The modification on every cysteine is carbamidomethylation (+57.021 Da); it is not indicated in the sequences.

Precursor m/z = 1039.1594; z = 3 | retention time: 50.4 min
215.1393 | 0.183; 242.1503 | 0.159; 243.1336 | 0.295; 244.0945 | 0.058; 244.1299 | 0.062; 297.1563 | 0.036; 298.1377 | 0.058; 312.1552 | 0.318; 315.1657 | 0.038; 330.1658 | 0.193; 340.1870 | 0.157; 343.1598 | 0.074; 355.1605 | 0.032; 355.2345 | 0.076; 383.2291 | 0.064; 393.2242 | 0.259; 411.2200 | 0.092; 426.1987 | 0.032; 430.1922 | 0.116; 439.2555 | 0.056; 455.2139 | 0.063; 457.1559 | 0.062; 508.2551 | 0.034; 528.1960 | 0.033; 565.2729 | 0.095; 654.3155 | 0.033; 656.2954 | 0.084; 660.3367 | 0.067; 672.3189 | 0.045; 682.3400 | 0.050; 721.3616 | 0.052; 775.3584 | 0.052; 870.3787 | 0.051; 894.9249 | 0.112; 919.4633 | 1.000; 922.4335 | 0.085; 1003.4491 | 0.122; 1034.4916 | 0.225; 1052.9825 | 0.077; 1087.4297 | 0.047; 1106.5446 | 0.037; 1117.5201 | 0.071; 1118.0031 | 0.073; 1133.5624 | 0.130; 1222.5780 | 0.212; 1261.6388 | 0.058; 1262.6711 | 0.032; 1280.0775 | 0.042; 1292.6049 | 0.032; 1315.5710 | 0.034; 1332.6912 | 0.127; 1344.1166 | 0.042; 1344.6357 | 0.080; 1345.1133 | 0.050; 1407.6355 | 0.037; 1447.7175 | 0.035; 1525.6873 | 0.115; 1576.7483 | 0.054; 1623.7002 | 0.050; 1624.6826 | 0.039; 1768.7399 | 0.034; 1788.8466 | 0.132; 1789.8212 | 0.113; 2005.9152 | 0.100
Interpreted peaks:
393.2242 y3
508.2551 y4
565.2729 y5
721.3616 y7
919.4633 y9
1034.4916 y10
1133.5624 y11
1332.6912 y13
1447.7175 y14
1576.7483 y15
1788.8466 y17
894.9249 y17++
1003.4491 y19++
1052.9825 y20++
1222.5780 y23++
1280.0775 y24++
1344.1166 y26++
243.1336 b2
330.1658 b3
672.3189 b7
312.1552 b3-H2O
411.2200 b4-H2O
654.3155 b7-H2O
215.1393 a2
244.0945 int GAD
244.1299 int SVG
315.1657 int DAK
340.1870 int PIE
343.1598 int VGAD
439.2555 int PIEV
455.2139 int DPIE
457.1559 int PDED
528.1960 int PDEDA
Top hit: IESVGADPIEVGCPDEDAKVDPTGVGDAFR 0.99
Precursor mass error: +3.6 ppm
Backbone bonds with an ion: 18 of 29
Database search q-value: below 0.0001
Order taken from the database: I1-E2, G5-A6, P8-E10, G12-C13, P14-D15, A18-K19, P22-T23, G24-V25, A28-R30

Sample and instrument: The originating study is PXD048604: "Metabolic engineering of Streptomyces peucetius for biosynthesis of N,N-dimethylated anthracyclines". The specimen is from Streptomyces peucetius subsp. caesius. Protease for the digest: trypsin. Setup: Q Exactive HF, HCD.